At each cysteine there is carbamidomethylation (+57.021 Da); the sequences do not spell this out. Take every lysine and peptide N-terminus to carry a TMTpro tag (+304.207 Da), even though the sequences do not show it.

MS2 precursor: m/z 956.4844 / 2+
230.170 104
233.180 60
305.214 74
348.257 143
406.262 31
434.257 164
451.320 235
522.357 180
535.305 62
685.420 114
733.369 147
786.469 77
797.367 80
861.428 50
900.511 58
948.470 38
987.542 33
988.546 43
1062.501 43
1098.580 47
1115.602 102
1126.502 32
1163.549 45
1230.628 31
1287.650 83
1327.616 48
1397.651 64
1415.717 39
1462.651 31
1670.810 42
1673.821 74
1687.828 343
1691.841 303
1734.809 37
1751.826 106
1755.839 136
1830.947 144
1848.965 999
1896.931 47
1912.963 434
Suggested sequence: ETM(ox)DQSNTYAK
Certainty: near certain
Modifications: oxidation on M3 | Formula: C68[13C]14H132N16[15N]4O29S | Calculated mass: 1910.9541 Da | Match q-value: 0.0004 | Protein: Elongation factor Ts, mitochondrial (TSFM, A0A9F2REG5) | Organism: Python bivittatus | Neutral mass: 1910.954 Da | Order not fixed by the main ion series: none
Peak labels: intact tag (305.214) | a1 (406.262) | b1 (434.257) | y1 (451.320) | y2 (522.357) | b2 (535.305) | y3 (685.420) | b4-CH4SO (733.369) | y4 (786.469) | b4 (797.367) | b5-CH4SO (861.428) | y5 (900.511) | y6 (987.542) | b7-CH4SO (1062.501) | y7-NH3 (1098.580) | y7 (1115.602) | b7 (1126.502) | b8-CH4SO (1163.549) | y8 (1230.628) | b10-CH4SO (1397.651)

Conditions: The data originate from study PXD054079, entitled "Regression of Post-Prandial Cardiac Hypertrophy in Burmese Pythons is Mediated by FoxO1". The material is from Python bivittatus. Conditions of this sample: material: heart ventricle tissue; mixed: pooled feeding timepoints (TMT multiplex). The protease here was trypsin. For these measurements the instrument was Q Exactive HF-X. Multiply charged fragments may be listed at their singly charged m/z, since the data were charge-deconvoluted.